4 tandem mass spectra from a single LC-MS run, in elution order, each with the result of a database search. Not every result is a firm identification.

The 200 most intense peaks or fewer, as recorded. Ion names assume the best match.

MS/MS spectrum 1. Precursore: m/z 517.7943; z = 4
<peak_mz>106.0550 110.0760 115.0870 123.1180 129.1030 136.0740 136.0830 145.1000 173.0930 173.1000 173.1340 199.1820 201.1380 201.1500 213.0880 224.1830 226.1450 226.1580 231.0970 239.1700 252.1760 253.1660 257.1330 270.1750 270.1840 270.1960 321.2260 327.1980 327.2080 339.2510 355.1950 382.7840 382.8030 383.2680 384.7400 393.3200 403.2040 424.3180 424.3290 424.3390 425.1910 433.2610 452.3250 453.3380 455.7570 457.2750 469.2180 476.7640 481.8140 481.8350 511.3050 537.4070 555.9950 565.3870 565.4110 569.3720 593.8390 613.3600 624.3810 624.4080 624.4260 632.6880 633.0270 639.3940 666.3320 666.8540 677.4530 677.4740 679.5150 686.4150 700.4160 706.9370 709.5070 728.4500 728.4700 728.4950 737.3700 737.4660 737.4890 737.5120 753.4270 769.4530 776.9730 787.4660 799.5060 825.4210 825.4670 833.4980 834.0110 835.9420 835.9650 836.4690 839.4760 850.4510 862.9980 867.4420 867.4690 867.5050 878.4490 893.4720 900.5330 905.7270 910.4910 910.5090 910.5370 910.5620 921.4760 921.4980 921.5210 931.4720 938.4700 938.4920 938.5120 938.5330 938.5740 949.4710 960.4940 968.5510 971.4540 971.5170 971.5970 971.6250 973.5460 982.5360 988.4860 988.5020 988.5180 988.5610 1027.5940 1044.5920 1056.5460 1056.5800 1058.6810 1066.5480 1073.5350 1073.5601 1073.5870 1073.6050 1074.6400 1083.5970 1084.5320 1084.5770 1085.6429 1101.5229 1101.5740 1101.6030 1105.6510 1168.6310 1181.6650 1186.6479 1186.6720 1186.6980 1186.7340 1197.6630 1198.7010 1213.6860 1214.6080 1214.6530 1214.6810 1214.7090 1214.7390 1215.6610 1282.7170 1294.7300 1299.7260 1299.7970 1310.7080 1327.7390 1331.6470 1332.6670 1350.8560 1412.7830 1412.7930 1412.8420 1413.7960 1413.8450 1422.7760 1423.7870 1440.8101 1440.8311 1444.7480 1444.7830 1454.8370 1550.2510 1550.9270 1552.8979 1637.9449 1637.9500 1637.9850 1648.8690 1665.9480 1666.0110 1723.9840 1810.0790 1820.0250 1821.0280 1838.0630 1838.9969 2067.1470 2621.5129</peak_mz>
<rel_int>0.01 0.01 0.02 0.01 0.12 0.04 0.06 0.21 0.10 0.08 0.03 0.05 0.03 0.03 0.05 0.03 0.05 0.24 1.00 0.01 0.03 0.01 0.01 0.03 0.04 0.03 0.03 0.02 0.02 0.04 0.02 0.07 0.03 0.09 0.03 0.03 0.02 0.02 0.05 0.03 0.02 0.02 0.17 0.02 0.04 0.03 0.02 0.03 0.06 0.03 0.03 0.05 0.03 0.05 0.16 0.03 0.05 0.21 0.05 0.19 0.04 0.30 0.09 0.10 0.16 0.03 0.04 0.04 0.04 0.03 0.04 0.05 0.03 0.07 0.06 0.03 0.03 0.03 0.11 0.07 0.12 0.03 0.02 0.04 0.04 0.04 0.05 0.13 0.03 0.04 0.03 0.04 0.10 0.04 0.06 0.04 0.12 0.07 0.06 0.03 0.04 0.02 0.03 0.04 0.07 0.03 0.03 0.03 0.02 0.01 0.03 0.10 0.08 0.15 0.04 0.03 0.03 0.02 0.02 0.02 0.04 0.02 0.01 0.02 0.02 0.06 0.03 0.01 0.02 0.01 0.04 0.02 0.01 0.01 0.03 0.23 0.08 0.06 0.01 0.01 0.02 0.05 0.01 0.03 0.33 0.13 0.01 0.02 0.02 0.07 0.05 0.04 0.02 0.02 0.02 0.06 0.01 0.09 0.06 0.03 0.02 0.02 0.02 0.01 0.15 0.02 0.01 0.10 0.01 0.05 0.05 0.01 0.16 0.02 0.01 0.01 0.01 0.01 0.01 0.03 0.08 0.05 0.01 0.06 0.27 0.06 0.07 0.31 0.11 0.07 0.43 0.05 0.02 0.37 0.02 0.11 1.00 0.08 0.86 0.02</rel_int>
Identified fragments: no assignments
Suggested sequence: no peptide assigned

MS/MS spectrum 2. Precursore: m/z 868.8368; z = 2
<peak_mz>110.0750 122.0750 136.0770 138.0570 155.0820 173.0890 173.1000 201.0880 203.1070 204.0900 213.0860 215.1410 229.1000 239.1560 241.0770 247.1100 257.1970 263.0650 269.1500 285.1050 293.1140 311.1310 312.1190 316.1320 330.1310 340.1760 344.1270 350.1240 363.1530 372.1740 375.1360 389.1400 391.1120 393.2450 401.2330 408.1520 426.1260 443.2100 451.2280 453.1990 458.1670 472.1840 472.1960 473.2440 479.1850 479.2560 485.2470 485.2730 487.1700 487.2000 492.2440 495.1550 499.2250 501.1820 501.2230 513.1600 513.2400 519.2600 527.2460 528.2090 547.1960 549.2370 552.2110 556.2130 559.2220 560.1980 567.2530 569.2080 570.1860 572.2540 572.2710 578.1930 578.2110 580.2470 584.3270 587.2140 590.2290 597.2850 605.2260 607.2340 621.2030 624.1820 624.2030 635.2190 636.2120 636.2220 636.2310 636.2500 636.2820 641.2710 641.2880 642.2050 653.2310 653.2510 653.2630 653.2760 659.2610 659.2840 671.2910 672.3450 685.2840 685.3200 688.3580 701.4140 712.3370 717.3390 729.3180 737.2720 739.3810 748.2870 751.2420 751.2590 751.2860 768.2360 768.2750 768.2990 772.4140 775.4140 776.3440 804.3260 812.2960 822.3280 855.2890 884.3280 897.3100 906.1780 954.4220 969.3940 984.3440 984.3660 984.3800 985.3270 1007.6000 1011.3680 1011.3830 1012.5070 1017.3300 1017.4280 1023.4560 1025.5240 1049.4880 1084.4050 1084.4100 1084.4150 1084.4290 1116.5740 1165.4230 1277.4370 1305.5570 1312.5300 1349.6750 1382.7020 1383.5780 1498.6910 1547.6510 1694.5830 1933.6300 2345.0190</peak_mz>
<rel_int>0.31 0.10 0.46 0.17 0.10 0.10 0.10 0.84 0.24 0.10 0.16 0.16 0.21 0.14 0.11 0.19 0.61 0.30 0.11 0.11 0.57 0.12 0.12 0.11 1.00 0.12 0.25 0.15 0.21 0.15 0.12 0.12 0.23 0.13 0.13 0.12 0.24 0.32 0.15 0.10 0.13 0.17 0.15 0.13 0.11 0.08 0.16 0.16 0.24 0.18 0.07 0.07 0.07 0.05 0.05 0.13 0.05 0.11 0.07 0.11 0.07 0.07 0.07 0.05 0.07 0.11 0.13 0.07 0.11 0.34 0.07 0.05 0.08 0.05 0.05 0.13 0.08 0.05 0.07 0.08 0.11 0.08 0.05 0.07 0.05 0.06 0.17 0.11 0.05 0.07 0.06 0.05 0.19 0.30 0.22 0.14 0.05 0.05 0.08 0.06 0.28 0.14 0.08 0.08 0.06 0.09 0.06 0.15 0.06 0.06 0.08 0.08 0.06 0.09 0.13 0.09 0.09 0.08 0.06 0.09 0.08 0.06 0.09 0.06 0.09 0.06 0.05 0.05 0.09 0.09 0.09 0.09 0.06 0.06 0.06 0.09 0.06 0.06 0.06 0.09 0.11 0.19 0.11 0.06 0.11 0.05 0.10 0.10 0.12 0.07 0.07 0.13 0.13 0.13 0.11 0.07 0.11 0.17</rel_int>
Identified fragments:
y4 556.2130
y5 +P 653.2630
y6 +D 768.2750
y9 +SYM(+15.99) 1165.4230
b2 +AE 201.0880
b3 +E 330.1310
b4 +L 443.2100
b5 +E 572.2540
b6 +S 659.2840
b8 +YM(+15.99) 969.3940
b9 +D 1084.4100
b11 +PM 1312.5300
y2-H2O 293.1140
y5-NH3 636.2310
y6-NH3 751.2590
y7-H2O 897.3100
y10-NH3 1277.4370
b3-H2O 312.1190
b6-H2O 641.2710
b7-H2O 804.3260
a2 173.0890
internal DPM 344.1270
internal EEL 372.1740
internal MNE 375.1360
internal DPMN 458.1670
internal PMNE 472.1840
internal EELE 501.2230
imm(Y) 136.0770
Suggested sequence: AEELESYM(+15.99)DPMNEY 90%
Elemental formula: C73H105N15O30S2
Error: -0.2 ppm
Bond coverage: 9 of 13

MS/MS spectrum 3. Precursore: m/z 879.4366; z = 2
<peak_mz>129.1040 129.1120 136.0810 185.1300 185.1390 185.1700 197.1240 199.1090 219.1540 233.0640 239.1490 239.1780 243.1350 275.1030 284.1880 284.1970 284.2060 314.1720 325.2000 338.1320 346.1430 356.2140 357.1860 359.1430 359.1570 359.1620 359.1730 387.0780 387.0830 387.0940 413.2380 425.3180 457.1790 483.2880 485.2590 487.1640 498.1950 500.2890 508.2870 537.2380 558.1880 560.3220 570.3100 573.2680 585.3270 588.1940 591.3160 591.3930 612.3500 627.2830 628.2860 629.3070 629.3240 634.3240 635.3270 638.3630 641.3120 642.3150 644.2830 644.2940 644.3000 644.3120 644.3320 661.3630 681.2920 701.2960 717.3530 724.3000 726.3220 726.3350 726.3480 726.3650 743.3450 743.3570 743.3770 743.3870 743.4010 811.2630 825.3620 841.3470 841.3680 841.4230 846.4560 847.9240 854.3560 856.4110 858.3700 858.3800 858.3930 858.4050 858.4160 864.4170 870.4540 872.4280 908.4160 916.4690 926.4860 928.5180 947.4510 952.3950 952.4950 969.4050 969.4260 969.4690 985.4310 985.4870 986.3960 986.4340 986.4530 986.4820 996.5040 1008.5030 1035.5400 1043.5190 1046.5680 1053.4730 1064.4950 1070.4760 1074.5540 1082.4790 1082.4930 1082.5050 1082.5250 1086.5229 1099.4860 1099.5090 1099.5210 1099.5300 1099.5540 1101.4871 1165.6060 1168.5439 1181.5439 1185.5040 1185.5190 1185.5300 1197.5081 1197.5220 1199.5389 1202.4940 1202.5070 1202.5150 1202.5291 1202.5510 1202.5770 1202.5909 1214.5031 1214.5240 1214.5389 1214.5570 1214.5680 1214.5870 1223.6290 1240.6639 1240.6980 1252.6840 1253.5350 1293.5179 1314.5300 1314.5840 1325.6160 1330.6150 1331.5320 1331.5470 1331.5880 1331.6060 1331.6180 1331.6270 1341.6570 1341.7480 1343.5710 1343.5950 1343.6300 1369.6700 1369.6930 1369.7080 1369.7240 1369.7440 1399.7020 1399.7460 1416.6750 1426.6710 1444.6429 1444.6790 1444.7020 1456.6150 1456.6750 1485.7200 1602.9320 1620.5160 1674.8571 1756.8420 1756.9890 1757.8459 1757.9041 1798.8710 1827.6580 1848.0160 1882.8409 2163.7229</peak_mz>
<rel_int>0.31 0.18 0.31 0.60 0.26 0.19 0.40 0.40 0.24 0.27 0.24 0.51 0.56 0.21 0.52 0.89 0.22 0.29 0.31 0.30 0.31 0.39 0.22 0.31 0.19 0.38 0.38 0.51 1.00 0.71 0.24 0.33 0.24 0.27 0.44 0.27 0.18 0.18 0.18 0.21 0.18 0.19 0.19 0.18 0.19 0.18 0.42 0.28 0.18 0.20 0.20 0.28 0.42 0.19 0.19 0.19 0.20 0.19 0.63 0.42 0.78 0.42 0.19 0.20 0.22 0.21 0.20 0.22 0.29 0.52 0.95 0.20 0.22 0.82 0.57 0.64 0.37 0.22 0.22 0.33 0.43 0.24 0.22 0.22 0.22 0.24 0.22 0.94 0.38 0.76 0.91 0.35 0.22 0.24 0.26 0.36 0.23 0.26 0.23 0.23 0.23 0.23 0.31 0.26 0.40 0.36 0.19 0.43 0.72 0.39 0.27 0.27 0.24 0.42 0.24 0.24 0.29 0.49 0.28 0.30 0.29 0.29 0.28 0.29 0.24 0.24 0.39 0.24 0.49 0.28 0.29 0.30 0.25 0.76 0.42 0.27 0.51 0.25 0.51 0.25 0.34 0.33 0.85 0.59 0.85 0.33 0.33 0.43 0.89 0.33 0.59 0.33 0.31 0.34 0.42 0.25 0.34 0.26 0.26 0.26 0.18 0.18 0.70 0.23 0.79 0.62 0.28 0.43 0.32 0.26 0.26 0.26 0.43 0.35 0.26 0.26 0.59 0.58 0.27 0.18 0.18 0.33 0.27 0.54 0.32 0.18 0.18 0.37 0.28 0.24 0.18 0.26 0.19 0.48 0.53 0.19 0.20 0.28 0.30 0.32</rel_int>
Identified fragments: no assignments
Suggested sequence: no confident match

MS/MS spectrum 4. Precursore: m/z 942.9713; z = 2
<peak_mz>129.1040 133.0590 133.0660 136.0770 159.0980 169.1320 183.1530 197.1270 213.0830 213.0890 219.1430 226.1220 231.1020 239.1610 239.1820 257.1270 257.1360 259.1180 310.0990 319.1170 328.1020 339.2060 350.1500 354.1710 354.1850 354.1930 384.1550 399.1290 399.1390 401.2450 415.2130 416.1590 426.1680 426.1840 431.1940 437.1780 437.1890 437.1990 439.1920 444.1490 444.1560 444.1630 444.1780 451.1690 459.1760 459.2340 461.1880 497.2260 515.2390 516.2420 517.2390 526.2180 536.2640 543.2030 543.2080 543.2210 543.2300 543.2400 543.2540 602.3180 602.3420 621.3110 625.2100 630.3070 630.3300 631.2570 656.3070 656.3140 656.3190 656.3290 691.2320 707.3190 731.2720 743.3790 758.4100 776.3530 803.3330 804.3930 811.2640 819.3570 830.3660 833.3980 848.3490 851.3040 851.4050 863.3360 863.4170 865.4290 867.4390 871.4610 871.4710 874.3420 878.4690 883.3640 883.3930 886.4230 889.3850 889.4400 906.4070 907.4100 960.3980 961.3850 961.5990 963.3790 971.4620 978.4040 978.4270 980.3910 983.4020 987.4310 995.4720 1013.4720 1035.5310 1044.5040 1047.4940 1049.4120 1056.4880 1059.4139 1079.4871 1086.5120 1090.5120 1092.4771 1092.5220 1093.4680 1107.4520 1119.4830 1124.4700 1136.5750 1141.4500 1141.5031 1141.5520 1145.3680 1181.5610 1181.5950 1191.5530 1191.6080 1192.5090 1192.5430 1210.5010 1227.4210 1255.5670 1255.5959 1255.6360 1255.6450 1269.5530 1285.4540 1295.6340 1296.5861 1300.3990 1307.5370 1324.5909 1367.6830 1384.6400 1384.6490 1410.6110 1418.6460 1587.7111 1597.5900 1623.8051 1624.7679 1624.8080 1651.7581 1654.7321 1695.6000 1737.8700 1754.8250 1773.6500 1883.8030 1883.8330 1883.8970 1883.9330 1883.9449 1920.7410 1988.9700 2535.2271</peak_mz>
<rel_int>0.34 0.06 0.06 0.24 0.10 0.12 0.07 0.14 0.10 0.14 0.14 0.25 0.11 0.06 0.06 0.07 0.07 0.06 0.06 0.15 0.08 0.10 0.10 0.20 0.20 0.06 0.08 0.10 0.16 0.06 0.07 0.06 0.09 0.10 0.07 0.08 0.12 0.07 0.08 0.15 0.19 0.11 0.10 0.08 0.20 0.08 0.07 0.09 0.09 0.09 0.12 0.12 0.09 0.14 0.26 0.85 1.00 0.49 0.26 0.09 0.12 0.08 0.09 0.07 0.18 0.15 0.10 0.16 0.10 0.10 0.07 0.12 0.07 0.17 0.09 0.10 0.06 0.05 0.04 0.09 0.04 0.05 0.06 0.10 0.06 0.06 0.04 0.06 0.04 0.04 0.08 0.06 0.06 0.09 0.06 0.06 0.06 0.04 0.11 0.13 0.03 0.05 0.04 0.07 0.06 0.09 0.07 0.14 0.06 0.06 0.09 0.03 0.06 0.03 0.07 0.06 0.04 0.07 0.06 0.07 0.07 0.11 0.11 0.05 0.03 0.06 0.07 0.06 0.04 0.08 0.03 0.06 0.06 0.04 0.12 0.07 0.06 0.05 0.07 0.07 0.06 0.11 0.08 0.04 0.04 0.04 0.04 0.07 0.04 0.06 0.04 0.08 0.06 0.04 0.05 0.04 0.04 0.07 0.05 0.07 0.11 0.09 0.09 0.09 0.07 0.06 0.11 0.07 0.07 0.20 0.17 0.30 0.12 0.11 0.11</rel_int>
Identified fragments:
y7 851.4050
y10 +LQY 1255.6360
y14²⁺ 886.4230
b3 +LPQ 339.2060
b5 +QY 630.3300
b7 +LQ 871.4710
b9 +YF 1181.5950
b11 +DA 1367.6830
b13 +KE 1624.8080
b14 +L 1737.8700
y7-H2O 833.3980
y14-NH3 1754.8250
b13-NH3²⁺ 804.3930
a2 183.1530
imm(Y) 136.0770
Suggested sequence: LPQQYLQYFDAKELE 90%
Elemental formula: C88H129N19O27
Error: -1.3 ppm
Bond coverage: 9 of 14

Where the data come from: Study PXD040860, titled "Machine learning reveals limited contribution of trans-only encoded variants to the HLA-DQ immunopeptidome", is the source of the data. Taxonomy: Homo sapiens. HLA-DQ-bound peptides were purified with an HLA-DQ-specific antibody from 16 HLA-homozygous B lymphoblastoid cell lines covering 14 frequent HLA-DQ molecules. The data were used to train and evaluate a peptide presentation predictor and to test whether trans-only HLA-DQ alpha/beta variants contribute to the HLA-DQ immunopeptidome. Each cell line's eluate was fractionated by reversed-phase HPLC, and each fraction was run separately. Sample conditions: run type: fraction series; strain: IHW09084; material: HLA-homozygous B lymphoblastoid cells; medium: RPMI with 15% fetal bovine serum and sodium pyruvate; extract: HLA-DQ-bound peptides (SPVL3 antibody affinity eluate); fraction: RP-HPLC fraction 24. Protease treatment was omitted before the peptides were measured. Instrument of acquisition: TripleTOF 5600.